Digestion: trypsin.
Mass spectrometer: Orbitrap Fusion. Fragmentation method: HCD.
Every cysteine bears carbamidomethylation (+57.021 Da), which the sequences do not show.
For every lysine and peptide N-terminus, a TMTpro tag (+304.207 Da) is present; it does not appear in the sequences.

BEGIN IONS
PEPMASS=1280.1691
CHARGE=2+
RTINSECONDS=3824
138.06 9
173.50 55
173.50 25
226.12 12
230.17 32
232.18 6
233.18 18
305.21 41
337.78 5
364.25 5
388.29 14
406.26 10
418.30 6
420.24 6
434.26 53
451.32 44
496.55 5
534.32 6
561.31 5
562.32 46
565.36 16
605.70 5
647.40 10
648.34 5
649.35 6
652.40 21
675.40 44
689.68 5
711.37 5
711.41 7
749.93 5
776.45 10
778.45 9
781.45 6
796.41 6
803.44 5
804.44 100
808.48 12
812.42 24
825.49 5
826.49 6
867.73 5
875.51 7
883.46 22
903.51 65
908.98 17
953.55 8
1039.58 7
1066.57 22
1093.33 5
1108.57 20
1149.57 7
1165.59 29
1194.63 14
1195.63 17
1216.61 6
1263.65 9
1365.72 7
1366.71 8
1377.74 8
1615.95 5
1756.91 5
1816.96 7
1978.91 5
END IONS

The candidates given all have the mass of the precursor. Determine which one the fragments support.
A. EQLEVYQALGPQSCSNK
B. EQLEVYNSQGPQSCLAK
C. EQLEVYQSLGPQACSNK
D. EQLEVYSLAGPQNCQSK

Option C: EQLEVYQSLGPQACSNK. In terms of matched b and y ions, the counts are 12 for A, 7 for B, 15 for C and 8 for D.

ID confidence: 99%
Labelled peaks: 226.12 [int(PQ)] | 305.21 [tag ion] | 406.26 [a1] | 434.26 [b1] | 451.32 [y1] | 534.32 [a2] | 562.32 [b2] | 565.36 [y2] | 647.40 [a3] | 652.40 [y3] | 675.40 [b3] | 776.45 [a4] | 804.44 [b4] | 812.42 [y4] | 875.51 [a5] | 883.46 [y5] | 903.51 [b5] | 1066.57 [b6] | 1108.57 [y7] | 1165.59 [y8] | 1194.63 [b7] | 1195.63 [b7 isotope] | 1263.65 [b8-18] | 1365.72 [y10] | 1366.71 [y10 isotope]